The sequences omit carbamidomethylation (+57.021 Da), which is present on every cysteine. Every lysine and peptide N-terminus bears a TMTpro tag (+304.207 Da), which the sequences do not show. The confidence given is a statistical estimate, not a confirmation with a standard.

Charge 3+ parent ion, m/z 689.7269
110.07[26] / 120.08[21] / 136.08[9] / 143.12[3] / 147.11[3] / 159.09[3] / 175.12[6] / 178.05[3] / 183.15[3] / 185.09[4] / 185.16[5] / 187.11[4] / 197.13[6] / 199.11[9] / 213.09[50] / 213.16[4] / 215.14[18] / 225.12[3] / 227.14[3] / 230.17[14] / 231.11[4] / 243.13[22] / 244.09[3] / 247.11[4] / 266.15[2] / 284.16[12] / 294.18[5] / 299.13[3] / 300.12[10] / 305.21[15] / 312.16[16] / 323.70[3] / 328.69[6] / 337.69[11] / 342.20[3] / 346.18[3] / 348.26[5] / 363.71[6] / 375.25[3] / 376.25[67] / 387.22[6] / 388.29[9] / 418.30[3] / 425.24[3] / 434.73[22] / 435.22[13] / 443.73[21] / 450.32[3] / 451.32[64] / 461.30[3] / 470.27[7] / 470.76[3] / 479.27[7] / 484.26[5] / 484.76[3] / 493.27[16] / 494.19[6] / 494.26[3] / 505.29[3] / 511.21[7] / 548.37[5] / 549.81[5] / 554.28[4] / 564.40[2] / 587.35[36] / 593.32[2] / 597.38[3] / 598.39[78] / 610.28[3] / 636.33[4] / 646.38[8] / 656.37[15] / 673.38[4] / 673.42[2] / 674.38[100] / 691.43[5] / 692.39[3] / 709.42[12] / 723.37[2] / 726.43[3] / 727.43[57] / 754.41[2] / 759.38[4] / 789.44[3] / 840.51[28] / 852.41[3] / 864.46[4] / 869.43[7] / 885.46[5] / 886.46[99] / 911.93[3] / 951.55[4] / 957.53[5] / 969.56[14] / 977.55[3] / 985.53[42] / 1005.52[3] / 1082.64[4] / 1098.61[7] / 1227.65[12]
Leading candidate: APNSPDVLEIEFK
Certainty: firm
Next best: none close
Elemental formula: C82[13C]14H153N17[15N]4O28 | Monoisotopic mass: 2066.1545 Da | Mass error: +2.1 ppm | Share of listed intensity explained: 71%
Peak identities:
mz,ion
674.38,b(4)
886.46,b(6)
598.39,y(2)
376.25,b(1)
451.32,y(1)
727.43,y(3)
213.09,internal PD
985.53,b(7)
587.35,b(3)
840.51,y(4)
243.13,internal LE
120.08,Imm-F
215.14,internal LE-28
312.16,internal PDV
656.37,b(4)-18
305.21,tag ion
969.56,y(5)
709.42,y(3)-18
1227.65,b(9)
300.12,internal SPD
646.38,a(4)
1098.61,b(8)
869.43,b(6)-17
511.21,internal PNSPD
348.26,a(1)
957.53,a(7)
185.16,internal VL-28
185.09,internal SP
1082.64,y(6)
951.55,y(5)-18
554.28,internal PDVLE
213.16,internal VL
425.24,internal PDVL
342.20,internal VLE
610.28,internal PNSPDV
299.13,internal PNS
225.12,internal LE-18
754.41,b(5)-17

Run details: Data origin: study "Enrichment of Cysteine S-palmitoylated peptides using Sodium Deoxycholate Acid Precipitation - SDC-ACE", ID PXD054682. Organisms in this study: Acyrthosiphon pisum and Mus musculus. Recorded for this sample: material: tissue membrane protein fraction (pooled TMT mix of six tissues); tmt channels: kidney, heart, brain, liver, brown adipose tissue, white adipose tissue (2 replicates each), tissue mixture; extract: SDC-ACE enriched de-palmitoylated peptides; method: TMTpro labelling, high pH RP fractionation, Orbitrap Exploris 480, HCD; fraction: high pH fraction 04. Protein cleavage by trypsin. The experiment used HCD for fragmentation.